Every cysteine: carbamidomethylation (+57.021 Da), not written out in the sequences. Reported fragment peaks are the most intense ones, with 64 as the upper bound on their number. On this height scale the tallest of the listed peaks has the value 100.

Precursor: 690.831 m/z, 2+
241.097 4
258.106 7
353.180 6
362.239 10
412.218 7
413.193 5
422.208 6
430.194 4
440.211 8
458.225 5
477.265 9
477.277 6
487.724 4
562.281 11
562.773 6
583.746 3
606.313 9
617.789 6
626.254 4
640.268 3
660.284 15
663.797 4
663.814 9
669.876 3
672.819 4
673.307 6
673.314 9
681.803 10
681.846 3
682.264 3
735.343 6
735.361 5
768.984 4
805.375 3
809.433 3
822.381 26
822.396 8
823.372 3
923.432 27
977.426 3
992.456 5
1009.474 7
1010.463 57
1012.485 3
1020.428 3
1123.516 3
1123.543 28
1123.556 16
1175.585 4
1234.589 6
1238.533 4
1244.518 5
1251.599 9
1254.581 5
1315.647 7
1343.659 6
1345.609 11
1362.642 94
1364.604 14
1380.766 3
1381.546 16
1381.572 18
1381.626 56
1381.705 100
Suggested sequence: EQLSTSEEN[+0.9840]SKK
Est. probability: 99%
Other possibilities: none found
Molecular formula: C55H93N15O26 | Theoretical neutral mass: 1379.6416 Da | Intensity explained: 31% | Source protein: Alpha-S2-casein (CSN1S2, P02663) | Position in protein: 141-152 | Protein's organism: Bos taurus | Precursor neutral mass: 1379.647 Da
Peak annotations:
241.097 4 unassigned
258.106 7 b2
353.180 6 b3-18
362.239 10 y3
412.218 7 unassigned
413.193 5 unassigned
422.208 6 unassigned
430.194 4 unassigned
440.211 8 b4-18
458.225 5 b4
477.265 9 y4
477.277 6 unassigned
487.724 4 unassigned
562.281 11 y10^2
562.773 6 unassigned
583.746 3 unassigned
606.313 9 y5
617.789 6 y11-17^2
626.254 4 unassigned
640.268 3 unassigned
660.284 15 unassigned
663.797 4 unassigned
663.814 9 unassigned
669.876 3 unassigned
672.819 4 unassigned
673.307 6 unassigned
673.314 9 unassigned
681.803 10 unassigned
681.846 3 unassigned
682.264 3 unassigned
735.343 6 unassigned
735.361 5 y6
768.984 4 unassigned
805.375 3 unassigned
809.433 3 unassigned
822.381 26 y7
822.396 8 unassigned
823.372 3 unassigned
923.432 27 y8
977.426 3 unassigned
992.456 5 y9-18
1009.474 7 unassigned
1010.463 57 y9
1012.485 3 unassigned
1020.428 3 unassigned
1123.516 3 unassigned
1123.543 28 y10
1123.556 16 unassigned
1175.585 4 unassigned
1234.589 6 y11-17
1238.533 4 unassigned
1244.518 5 unassigned
1251.599 9 y11
1254.581 5 unassigned
1315.647 7 unassigned
1343.659 6 unassigned
1345.609 11 unassigned
1362.642 94 unassigned
1364.604 14 unassigned
1380.766 3 unassigned
1381.546 16 unassigned
1381.572 18 unassigned
1381.626 56 unassigned
1381.705 100 unassigned

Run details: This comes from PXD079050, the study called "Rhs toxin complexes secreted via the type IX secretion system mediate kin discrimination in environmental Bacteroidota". In terms of species, the sample is from Chryseobacterium nematophagum. Sample conditions: material: culture supernatant (secreted proteins); time: overnight culture; extract: TCA precipitation. Protease: trypsin. The spectra were recorded on timsTOF HT.